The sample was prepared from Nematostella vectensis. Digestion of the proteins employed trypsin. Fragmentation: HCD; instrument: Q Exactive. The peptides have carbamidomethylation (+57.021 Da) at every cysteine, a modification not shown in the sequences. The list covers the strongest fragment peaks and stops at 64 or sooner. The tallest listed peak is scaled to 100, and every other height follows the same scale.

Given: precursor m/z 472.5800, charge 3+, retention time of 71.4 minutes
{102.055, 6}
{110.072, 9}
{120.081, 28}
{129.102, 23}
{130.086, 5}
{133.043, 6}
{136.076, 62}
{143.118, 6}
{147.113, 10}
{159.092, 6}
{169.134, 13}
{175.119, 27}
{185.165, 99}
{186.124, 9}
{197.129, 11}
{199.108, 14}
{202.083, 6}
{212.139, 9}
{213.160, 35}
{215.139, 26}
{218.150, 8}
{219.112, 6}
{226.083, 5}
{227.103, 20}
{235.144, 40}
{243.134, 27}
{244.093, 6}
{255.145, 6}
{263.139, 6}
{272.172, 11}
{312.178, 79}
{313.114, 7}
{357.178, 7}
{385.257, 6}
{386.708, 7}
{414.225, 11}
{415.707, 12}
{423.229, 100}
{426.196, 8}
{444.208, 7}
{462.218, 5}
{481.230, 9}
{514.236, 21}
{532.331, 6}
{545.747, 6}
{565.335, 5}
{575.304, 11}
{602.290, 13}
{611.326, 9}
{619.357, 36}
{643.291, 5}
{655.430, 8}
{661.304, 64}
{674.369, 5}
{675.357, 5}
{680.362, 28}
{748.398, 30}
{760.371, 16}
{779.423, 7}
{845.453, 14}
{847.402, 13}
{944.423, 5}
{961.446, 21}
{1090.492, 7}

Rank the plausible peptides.
IVLENSVFSDHR
Confidence in the match: near certain, 99%
Alternatives: none

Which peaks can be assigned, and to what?
185.17 [a2], 312.18 [y2], 661.30 [y5], 213.16 [b2], 120.08 [imm F], 243.13 [internal-LE], 175.12 [y1], 215.14 [internal-LE-CO], 961.45 [y8], 514.24 [y4], 760.37 [y6], 602.29 [y10(2+)], 847.40 [y7], 110.07 [imm H], 481.23 [y8(2+)], 1090.49 [y9], 357.18 [internal-LEN], 444.21 [internal-LENS], 202.08 [internal-NS], 102.06 [imm E], 545.75 [y9(2+)], 244.09 [internal-EN], 226.08 [internal-EN-H2O], 643.29 [y5-H2O], 944.42 [y8-NH3]